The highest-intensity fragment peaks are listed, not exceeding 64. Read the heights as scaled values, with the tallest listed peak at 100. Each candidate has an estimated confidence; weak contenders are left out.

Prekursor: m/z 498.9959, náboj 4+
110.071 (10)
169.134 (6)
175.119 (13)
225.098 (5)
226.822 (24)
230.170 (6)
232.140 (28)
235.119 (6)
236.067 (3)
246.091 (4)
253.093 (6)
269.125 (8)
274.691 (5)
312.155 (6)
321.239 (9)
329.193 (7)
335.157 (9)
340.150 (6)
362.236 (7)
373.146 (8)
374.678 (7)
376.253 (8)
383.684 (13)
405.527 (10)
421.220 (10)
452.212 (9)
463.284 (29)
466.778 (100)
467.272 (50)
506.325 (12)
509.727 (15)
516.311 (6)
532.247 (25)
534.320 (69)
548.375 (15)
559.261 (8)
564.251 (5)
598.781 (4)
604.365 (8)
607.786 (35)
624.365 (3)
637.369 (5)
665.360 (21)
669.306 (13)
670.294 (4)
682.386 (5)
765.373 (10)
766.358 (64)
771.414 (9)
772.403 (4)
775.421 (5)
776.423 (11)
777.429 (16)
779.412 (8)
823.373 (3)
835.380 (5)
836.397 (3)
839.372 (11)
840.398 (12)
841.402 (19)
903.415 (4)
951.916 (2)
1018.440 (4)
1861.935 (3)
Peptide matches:
  [+304.2071]-GTAMNPVDHPHGGGEGR - firm, 99%
Cleavages seen: 13 of 16 | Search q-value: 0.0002 | Residues the ladder does not order: G12-E15
Assignments: {"b3": 534.320, "y8": 766.358, "y12^2": 607.786, "b2": 463.284, "y2": 232.140, "y6": 532.247, "b4": 665.360, "y10^2": 509.727, "y1": 175.119, "y7": 669.306, "y8^2": 383.684, "a3": 506.325, "y12^3": 405.527, "Imm-H": 110.071, "y9^2": 452.212, "y7^2": 335.157, "y11^2": 559.261, "y8-18^2": 374.678, "b1": 362.236, "y10^3": 340.150, "int. PVD": 312.155, "int. HP": 235.119, "b3-18": 516.311, "int. DH": 253.093, "int. DH-28": 225.098, "a4": 637.369, "y9": 903.415, "int. MN": 246.091, "y12-18^2": 598.781, "y10": 1018.440}

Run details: Proteolysis: trypsin. Run on Orbitrap Fusion Lumos.